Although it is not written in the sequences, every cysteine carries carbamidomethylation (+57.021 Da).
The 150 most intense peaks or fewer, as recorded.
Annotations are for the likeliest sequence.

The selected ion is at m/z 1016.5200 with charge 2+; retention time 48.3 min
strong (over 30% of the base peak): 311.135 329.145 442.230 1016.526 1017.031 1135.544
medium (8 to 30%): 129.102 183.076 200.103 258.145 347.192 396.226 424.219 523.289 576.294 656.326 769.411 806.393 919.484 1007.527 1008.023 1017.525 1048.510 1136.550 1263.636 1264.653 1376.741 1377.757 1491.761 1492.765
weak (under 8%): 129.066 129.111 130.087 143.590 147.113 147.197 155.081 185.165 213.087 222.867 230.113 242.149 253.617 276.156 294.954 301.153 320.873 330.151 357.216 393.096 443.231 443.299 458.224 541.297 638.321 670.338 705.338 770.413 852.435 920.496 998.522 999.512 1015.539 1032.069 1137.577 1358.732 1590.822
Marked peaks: y1 +K 147.11, y2 +E 276.16, y3 +A 347.19, y5 +TQ 576.29, y6 +E 705.34, y7 +T 806.39, y8 +L 919.48, y9 +E 1048.51, y10 +S 1135.54, y11 +K 1263.64, y12 +L 1376.74, y13 +D 1491.76, y14 +V 1590.82, b3 +EAQ 329.15, b4 +L 442.23, b5 +V 541.30, b6 +D 656.33, b7 +L 769.41, y1-H2O 129.10, y1-NH3 130.09, y2-H2O 258.15, y4-NH3 458.22, y12-H2O 1358.73, b2-H2O 183.08, b3-H2O 311.14, b4-H2O 424.22, b5-H2O 523.29, b6-H2O 638.32, a3 301.15, prec-H2O 2+ 1007.53, prec 2+ 1016.53, internal AQ 200.10, internal TQ 230.11, internal QL 242.15, internal DLK 357.22, b3 isotope 330.15, b4 isotope 443.23, b7 isotope 770.41, prec-H2O 2+ isotope 1008.02, prec 2+ isotope 1017.03, prec 2+ 2nd isotope 1017.53, y10 isotope 1136.55, y13 isotope 1492.77
Best hit: EAQLVDLKSELTETQAEK
Posterior probability: 90%
PTMs: none | Molecular formula: C86H146N22O34 | Error: -5.8 ppm | Explained intensity: 87% | Bonds covered: 14 of 17 | Protein match: Golgi-associated PDZ and coiled-coil motif-containing protein (GOPC, Q9HD26) | Residues: 95-112 | Observed mass: 2031.025 Da | Residues the ladder does not order: E1-Q3, T14-Q15

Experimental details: Sample organism: Homo sapiens. Note that fragmentation was by HCD.